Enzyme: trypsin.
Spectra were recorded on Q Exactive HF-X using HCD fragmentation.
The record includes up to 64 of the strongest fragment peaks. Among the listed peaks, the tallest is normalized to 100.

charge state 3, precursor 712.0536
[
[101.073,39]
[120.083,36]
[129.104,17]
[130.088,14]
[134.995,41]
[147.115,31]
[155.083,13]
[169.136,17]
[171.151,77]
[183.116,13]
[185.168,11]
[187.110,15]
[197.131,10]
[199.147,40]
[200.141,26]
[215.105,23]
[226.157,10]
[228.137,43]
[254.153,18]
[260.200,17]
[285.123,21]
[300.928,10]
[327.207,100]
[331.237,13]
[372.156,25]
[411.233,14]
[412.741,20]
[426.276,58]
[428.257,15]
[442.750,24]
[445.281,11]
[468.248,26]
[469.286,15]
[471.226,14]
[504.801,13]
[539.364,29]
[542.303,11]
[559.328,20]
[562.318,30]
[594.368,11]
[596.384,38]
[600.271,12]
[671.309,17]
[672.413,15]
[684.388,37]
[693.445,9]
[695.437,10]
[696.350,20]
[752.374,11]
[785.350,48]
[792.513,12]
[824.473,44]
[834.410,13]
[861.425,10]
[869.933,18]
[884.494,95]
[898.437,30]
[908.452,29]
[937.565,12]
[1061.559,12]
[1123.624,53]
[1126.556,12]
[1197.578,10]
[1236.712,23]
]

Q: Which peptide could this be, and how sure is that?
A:
  RPLTLNELADLINAEVSHE - 99%

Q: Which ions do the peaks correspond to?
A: {"y2": 285.123, "y3": 372.156, "b7++": 412.741, "b8++": 469.286, "y4": 471.226, "b9++": 504.801, "b10++": 562.318, "y5": 600.271, "y6": 671.309, "b6": 695.437, "y7": 785.350, "b7": 824.473, "y8": 898.437, "b8": 937.565, "b10": 1123.624, "y10": 1126.556, "y11": 1197.578, "b11": 1236.712}

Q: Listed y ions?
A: y2, y3, y4, y5, y6, y7, y8, y10 and y11.